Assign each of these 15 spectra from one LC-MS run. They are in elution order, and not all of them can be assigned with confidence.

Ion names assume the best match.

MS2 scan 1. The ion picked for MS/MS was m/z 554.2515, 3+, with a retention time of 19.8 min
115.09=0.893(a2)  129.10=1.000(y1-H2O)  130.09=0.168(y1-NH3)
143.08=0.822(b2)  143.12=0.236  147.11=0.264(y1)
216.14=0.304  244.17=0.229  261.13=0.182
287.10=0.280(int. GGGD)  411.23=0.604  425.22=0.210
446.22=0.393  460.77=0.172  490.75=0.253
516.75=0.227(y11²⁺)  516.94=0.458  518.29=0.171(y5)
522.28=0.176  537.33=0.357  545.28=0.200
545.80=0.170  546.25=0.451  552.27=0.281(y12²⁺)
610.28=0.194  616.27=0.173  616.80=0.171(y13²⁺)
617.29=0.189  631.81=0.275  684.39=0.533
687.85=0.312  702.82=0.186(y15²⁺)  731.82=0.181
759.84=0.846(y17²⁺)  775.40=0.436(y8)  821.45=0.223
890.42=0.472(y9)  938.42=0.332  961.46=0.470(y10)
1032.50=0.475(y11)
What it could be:
* AAGGGDEAAADGAEKEGGK: near certain, 99%

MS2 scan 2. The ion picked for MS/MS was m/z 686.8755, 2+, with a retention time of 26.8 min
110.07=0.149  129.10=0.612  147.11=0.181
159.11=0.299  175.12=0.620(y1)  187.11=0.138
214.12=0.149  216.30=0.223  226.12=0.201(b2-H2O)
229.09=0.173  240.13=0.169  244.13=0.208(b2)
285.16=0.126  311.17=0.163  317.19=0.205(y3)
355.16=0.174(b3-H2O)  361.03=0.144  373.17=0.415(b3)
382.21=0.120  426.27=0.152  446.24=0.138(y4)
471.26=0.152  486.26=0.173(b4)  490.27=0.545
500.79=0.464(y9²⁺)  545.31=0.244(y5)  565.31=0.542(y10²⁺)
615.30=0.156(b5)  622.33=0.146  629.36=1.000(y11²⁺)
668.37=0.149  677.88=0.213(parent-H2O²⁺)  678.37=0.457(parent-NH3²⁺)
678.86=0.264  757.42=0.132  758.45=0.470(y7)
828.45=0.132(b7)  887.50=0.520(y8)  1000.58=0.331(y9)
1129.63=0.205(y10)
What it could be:
* DKEIEAK(me)VEAAR: very likely, 90%

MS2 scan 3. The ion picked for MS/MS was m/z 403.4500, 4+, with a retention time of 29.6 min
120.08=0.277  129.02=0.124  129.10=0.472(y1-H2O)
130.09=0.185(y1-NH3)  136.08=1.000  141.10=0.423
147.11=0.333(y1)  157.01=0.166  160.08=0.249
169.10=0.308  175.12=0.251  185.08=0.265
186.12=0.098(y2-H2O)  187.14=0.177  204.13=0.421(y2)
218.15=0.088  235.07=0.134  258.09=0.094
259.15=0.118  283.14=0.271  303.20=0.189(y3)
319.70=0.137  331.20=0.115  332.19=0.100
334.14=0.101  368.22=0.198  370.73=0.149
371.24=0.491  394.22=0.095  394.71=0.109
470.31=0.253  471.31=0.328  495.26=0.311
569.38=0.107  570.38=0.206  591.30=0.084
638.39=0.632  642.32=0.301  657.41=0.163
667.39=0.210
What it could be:
* M(ox)C(pam)GVDHIHAGTVVGK: long shot, 15%
* MC(pam)GVDHIH(ox)AGTVVGK: long shot, 10%
* MC(pam)GVDH(ox)IHAGTVVGK: long shot, 10%
* something else: likely, 65%
The doubt is over which residue is modified.

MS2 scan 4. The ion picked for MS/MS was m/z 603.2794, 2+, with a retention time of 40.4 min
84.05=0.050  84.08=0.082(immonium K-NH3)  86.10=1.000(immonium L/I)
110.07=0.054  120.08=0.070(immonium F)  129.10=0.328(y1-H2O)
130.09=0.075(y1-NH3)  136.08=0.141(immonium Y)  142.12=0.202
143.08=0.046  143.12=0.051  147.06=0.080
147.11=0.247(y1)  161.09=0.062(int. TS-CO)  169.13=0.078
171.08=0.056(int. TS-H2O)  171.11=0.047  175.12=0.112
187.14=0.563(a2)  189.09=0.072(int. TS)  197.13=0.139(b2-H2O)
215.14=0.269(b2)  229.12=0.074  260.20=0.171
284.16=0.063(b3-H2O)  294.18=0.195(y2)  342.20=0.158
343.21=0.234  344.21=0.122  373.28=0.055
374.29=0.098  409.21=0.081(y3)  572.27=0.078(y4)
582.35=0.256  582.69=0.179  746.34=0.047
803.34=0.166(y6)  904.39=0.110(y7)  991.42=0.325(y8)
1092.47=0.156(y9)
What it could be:
* ITSTGC(pam)YDFK: likely, 75%
* something else: long shot, 25%

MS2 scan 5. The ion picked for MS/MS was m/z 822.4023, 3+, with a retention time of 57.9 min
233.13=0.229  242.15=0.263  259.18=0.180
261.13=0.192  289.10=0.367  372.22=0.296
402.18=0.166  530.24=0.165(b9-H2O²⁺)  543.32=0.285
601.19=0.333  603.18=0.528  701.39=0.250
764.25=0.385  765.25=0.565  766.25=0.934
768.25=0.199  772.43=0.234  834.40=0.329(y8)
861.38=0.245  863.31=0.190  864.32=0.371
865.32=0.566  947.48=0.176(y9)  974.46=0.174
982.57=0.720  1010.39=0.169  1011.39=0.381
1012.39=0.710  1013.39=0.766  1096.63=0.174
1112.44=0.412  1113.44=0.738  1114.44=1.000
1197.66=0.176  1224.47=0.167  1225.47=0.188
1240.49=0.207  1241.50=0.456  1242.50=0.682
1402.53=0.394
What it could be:
* FRTQEEAQSAIQELN(deam)GTELGSR: toss-up, 50%
* something else: toss-up, 50%

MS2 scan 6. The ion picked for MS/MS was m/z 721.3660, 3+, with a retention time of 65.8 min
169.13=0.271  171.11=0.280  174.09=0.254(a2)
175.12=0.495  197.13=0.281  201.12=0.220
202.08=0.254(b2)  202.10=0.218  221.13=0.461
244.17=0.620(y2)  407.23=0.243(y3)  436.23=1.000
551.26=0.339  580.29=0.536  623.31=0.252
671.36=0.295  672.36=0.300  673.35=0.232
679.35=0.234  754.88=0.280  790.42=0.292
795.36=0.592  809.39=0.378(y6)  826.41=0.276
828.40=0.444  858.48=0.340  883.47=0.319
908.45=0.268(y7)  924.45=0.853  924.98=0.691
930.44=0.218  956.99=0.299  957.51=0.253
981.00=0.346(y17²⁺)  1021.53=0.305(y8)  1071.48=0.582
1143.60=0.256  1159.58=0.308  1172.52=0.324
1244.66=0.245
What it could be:
* NSLGSSNRDPILVTWN(deam)YPK: likely, 80%
* something else: long shot, 20%

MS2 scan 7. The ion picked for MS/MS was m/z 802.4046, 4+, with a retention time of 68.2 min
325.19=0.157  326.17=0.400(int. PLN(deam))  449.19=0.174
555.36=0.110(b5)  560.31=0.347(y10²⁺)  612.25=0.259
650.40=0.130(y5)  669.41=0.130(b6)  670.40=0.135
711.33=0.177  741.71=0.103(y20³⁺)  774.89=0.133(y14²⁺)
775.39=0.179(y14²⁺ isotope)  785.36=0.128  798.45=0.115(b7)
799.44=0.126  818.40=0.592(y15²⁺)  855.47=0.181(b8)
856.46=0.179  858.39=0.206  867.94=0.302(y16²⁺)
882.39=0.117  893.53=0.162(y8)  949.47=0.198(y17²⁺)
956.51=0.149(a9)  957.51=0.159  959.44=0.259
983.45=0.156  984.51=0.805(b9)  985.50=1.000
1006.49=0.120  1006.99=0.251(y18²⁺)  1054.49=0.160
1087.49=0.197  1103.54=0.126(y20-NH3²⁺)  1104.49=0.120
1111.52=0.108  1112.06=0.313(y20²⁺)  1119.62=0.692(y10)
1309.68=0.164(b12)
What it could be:
* RILTANEGEPLN(deam)YVSAENDPEGSVSIFKR: very likely, 85%
* something else: long shot, 15%

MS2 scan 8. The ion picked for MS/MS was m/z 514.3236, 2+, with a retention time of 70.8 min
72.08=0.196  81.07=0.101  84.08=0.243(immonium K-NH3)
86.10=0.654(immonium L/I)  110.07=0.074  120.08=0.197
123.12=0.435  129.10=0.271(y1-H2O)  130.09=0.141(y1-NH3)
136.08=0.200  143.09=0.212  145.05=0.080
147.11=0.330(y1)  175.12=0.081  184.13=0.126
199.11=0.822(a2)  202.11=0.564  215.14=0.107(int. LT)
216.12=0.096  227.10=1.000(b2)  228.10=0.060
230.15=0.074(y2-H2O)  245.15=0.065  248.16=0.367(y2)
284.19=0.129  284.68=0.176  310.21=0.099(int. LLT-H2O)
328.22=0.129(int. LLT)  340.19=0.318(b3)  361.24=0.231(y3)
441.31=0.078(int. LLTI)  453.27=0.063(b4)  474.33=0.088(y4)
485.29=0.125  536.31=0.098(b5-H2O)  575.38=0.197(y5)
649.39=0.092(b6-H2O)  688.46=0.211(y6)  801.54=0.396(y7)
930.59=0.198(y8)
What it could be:
* PELLTILTK: near certain, 99%

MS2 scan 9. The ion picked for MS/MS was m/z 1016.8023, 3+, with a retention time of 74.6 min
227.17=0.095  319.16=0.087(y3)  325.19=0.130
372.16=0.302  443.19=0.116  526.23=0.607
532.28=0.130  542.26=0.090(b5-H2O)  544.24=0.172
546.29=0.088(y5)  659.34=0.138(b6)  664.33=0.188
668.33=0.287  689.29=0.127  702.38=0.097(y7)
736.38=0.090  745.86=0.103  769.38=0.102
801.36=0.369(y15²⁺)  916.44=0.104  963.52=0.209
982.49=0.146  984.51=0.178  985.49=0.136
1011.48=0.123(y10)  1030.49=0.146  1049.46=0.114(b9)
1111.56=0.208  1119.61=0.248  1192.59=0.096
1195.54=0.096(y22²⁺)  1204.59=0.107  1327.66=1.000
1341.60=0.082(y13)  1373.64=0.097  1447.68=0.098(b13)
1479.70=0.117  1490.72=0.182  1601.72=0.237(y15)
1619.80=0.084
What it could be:
* FPDSIVC(pam)TDVALDPYSDQGHDGVVQDGK: toss-up, 40%
* something else: toss-up, 60%

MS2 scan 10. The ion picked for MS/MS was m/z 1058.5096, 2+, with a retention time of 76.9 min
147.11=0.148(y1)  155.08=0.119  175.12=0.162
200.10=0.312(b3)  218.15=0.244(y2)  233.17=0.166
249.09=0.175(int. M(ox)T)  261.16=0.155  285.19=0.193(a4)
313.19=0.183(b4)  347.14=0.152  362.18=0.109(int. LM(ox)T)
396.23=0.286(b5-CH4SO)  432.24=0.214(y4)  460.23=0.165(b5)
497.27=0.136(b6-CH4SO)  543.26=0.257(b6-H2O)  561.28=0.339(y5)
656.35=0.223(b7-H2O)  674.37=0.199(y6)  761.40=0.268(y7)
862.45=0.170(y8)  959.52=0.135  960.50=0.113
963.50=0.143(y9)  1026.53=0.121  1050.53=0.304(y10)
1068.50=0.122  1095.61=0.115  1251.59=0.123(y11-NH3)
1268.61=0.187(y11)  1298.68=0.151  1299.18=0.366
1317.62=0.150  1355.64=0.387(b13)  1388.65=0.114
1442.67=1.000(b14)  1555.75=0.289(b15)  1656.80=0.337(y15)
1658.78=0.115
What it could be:
* AGALM(ox)TLSSW(diox)STTSLEDVAK: very likely, 90%

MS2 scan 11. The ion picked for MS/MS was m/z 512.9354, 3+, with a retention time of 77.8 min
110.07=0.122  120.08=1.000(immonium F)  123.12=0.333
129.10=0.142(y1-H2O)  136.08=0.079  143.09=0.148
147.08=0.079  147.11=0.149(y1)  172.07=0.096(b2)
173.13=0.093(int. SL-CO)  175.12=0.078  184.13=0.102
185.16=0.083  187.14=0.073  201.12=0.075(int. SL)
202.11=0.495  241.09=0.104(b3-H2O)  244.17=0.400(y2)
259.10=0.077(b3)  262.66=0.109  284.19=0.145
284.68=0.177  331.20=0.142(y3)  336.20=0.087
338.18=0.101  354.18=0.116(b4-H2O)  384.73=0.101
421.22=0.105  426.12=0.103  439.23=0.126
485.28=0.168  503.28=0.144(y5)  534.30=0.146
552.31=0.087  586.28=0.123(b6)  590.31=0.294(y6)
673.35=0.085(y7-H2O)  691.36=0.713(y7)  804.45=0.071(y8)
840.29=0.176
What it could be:
* NGSLVDFITSTASPK: near certain, 99%

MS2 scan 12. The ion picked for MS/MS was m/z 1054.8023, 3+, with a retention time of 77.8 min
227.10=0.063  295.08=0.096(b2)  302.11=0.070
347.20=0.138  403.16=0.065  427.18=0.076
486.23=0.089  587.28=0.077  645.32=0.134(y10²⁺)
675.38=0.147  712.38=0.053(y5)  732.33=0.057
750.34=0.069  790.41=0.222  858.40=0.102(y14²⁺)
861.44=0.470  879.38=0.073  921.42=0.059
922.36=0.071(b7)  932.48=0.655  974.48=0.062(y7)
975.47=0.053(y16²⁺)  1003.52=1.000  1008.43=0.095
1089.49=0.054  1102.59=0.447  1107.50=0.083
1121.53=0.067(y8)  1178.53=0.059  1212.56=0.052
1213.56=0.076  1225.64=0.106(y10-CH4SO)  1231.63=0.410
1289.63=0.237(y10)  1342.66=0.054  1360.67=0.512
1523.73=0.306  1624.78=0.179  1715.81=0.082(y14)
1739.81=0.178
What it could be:
* MM(diox)LEEQQYQFSPEAEPAFFDYVM(ox)KR: long shot, 20%
* M(diox)MLEEQQYQFSPEAEPAFFDYVM(ox)KR: long shot, 15%
* something else: likely, 65%
The doubt is over which residue is modified.

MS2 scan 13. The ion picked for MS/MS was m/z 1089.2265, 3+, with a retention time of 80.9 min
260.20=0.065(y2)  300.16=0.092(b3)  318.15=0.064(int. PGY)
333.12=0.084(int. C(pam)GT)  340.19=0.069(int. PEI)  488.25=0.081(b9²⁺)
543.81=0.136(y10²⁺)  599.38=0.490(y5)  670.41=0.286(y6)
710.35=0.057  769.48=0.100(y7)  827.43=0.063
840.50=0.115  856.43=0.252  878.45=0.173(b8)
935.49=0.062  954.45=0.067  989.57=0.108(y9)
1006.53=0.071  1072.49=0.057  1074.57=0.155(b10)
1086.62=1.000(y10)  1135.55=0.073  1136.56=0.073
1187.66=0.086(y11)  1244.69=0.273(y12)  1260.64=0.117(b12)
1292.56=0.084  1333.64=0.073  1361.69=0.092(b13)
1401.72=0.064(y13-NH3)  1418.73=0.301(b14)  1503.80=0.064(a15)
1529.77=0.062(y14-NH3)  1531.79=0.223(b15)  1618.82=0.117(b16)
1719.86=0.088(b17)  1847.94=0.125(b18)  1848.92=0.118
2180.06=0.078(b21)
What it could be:
* LADFGFARPVGETGLSTQC(pam)GTPGYVAPEILK: likely, 75%
* something else: long shot, 25%

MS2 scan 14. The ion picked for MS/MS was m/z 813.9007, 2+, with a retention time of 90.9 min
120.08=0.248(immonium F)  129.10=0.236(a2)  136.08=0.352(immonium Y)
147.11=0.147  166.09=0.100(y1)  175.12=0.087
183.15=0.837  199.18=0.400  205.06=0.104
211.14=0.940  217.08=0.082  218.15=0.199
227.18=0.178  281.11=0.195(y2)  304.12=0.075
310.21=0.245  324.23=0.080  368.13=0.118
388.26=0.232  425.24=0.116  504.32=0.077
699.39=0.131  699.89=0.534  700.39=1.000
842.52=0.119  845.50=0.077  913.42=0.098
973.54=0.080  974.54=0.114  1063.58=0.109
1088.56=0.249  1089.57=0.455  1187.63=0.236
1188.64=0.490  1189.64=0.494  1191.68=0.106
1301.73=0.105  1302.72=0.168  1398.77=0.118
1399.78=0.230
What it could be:
* GVIGYTEEPLVSTDF: toss-up, 45%
* something else: toss-up, 55%

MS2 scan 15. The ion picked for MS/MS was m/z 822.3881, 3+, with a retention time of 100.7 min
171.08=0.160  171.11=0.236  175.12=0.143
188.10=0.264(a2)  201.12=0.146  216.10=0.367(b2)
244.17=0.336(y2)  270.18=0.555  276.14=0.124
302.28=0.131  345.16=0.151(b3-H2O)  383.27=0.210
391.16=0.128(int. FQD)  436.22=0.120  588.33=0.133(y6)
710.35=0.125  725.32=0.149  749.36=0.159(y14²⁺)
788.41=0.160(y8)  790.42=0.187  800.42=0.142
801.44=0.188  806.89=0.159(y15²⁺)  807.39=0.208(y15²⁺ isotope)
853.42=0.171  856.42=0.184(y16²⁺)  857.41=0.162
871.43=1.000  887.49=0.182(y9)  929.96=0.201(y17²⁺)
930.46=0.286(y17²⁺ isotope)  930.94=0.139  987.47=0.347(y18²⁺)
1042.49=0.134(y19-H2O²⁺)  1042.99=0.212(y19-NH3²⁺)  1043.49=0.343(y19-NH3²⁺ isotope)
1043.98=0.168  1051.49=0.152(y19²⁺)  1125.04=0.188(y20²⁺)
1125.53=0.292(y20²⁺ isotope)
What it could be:
* NTFQDFVDC(cam)AEHLVAEGVTSPK as its M+1 isotope: near certain, 99%

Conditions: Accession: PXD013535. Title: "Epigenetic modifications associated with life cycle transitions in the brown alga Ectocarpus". Sample origin: Ectocarpus siliculosus. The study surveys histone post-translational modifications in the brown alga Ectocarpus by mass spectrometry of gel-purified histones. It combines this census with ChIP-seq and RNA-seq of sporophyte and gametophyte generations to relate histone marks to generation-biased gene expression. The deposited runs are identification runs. The sample: strain: Ec32; material: histones from isolated nuclei; extract: acid-extracted histones, SDS-PAGE gel band, protease digest. Enzymatic digestion was performed using trypsin. Note that the data were acquired on Q Exactive HF-X with HCD fragmentation.